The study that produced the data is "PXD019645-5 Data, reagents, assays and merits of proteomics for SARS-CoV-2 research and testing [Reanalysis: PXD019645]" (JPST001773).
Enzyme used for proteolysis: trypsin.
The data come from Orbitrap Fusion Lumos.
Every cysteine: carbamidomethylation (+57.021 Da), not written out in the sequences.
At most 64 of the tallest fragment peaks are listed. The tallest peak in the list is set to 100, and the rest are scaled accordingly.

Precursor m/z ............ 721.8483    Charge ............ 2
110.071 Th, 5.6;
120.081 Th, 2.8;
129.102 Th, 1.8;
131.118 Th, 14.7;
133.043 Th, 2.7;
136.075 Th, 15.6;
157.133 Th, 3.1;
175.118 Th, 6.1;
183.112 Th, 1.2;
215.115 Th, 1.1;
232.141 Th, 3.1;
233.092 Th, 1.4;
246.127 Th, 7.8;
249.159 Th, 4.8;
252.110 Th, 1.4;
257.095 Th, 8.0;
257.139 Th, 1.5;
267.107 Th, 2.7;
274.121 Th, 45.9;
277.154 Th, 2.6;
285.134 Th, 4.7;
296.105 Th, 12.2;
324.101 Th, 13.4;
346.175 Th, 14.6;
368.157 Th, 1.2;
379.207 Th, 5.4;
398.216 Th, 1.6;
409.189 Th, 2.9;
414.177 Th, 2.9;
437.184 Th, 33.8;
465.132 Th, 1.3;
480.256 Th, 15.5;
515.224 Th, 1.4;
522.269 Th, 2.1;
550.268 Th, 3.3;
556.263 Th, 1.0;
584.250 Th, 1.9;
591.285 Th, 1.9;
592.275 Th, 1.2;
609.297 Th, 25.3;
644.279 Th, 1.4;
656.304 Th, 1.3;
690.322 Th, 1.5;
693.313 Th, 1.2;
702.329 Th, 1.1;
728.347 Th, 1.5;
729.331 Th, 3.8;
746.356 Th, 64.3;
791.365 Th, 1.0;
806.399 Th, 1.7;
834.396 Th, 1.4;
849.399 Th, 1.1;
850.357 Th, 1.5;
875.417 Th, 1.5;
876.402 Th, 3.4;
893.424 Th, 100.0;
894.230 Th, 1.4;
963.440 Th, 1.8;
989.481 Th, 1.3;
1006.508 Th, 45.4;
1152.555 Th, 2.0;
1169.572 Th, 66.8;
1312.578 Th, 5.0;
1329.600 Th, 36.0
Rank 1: ICYIFHETFGR 99%
Mods: only the fixed ones
Calculated mass: 1441.6813 Da
Error: +0.5 ppm
Share of listed intensity explained: 90%
Backbone bonds with an ion: 10 of 10
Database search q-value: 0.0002
Measured neutral mass: 1441.682 Da
Order not fixed by the main ion series: none
Matched peaks:
| m/z | ion |
|---|---|
| 175.118 | y1 |
| 232.141 | y2 |
| 379.207 | y3 |
| 480.256 | y4 |
| 609.297 | y5 |
| 746.356 | y6 |
| 893.424 | y7 |
| 1006.508 | y8 |
| 1169.572 | y9 |
| 1329.600 | y10 |
| 274.121 | b2 |
| 437.184 | b3 |
| 550.268 | b4 |
| 834.396 | b6 |
| 963.440 | b7 |
| 215.115 | y2-NH3 |
| 591.285 | y5-H2O |
| 592.275 | y5-NH3 |
| 728.347 | y6-H2O |
| 729.331 | y6-NH3 |
| 875.417 | y7-H2O |
| 876.402 | y7-NH3 |
| 989.481 | y8-NH3 |
| 1312.578 | y10-NH3 |
| 656.304 | y10-H2O++ |
| 246.127 | a2 |
| 409.189 | a3 |
| 806.399 | a6 |
| 249.159 | internal YI-CO |
| 257.139 | internal FH-CO |
| 267.107 | internal HE |
| 277.154 | internal YI |
| 285.134 | internal FH |
| 296.105 | internal CY-CO |
| 324.101 | internal CY |
| 368.157 | internal HET |
| 398.216 | internal IFH |
| 414.177 | internal FHE |
| 515.224 | internal FHET |
| 584.250 | internal CYIF |
| 110.071 | imm. H |
| 120.081 | imm. F |
| 133.043 | imm. C(cam) |
| 136.075 | imm. Y |